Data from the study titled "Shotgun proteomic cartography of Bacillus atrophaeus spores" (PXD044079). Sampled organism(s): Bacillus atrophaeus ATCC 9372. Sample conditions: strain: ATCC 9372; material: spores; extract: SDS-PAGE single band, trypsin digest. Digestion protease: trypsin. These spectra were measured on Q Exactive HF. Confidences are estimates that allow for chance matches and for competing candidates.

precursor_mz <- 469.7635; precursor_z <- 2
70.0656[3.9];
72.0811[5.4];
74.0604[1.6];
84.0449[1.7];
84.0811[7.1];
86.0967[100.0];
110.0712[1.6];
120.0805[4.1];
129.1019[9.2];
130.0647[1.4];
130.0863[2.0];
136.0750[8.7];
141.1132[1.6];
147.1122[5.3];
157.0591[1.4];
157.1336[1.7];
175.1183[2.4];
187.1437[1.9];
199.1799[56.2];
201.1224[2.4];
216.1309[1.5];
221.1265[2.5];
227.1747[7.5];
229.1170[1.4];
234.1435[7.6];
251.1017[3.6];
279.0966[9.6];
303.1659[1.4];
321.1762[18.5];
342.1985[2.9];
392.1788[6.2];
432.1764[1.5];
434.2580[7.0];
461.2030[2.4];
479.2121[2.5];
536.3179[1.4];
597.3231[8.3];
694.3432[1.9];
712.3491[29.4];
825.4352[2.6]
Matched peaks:
147.1122  y1
234.1435  y2
321.1762  y3
434.2580  y4
597.3231  y5
712.3491  y6
825.4352  y7
227.1747  b2
342.1985  b3
129.1019  y1-H2O
130.0863  y1-NH3
216.1309  y2-H2O
303.1659  y3-H2O
694.3432  y6-H2O
199.1799  a2
201.1224  internal IS
229.1170  internal ID
251.1017  internal DY-CO
279.0966  internal DY
392.1788  internal IDY
479.2121  internal DYIS
84.0811  immonium K-NH3
86.0967  immonium L/I
136.0750  immonium Y
Hits: {"LIDYISSK": 0.99}
PTMs: none
Mass error: +0.4 ppm
Intensity explained: 89%
Measured neutral mass: 937.512 Da
Order not shown by the fragments: none